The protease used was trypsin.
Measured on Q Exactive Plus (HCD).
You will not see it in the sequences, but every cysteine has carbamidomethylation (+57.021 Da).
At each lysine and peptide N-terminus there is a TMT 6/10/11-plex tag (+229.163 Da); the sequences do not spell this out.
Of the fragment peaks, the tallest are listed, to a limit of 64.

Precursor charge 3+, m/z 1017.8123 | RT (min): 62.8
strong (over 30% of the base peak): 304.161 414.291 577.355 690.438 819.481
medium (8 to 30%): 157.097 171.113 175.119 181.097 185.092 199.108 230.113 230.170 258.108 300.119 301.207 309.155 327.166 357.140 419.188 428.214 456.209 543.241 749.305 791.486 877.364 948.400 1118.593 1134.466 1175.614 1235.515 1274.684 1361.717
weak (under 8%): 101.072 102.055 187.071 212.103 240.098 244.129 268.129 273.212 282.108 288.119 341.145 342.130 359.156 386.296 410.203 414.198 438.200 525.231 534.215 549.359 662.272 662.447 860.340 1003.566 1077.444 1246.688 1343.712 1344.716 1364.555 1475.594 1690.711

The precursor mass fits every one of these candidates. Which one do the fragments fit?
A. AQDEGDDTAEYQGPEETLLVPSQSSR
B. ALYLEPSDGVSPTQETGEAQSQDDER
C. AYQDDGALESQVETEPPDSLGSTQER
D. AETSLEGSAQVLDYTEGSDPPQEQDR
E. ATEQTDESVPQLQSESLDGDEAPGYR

Candidate B, ALYLEPSDGVSPTQETGEAQSQDDER. How many b and y ions does each candidate match? 2 for A, 23 for B, 3 for C, 2 for D and 2 for E.

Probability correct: 0.99
Fragment matches: 175.119 y1+; 304.161 y2+; 419.188 y3+; 534.215 y4+; 662.272 y5+; 749.305 y6+; 877.364 y7+; 948.400 y8+; 1077.444 y9+; 1134.466 y10+; 1235.515 y11+; 1364.555 y12+; 1690.711 y15+; 301.207 b1+; 414.291 b2+; 577.355 b3+; 690.438 b4+; 819.481 b5+; 1003.566 b7+; 1118.593 b8+; 1175.614 b9+; 1274.684 b10+; 1361.717 b11+; 860.340 y7-NH3+; 1475.594 y13-NH3+; 1343.712 b11-H2O+; 273.212 a1+; 386.296 a2+; 549.359 a3+; 662.447 a4+; 791.486 a5+; 1246.688 a10+; 157.097 int(GV); 171.113 int(PT-CO); 181.097 int(PT-H2O); 185.092 int(PS); 187.071 int(GE); 199.108 int(PT); 212.103 int(TQ-H2O); 230.113 int(TQ); 240.098 int(QE-H2O); 244.129 int(GVS); 258.108 int(QE); 282.108 int(PSD-H2O); 288.119 int(ETG); 300.119 int(PSD); 309.155 int(PTQ-H2O); 327.166 int(PTQ); 341.145 int(TQE-H2O); 357.140 int(PSDG); 359.156 int(TQE); 414.198 int(SPTQ); 456.209 int(PTQE); 543.241 int(PSDGVS); 101.072 immonium Q; 102.055 immonium E; 230.170 cleaved tag; 1344.716 b11-H2O+ isotope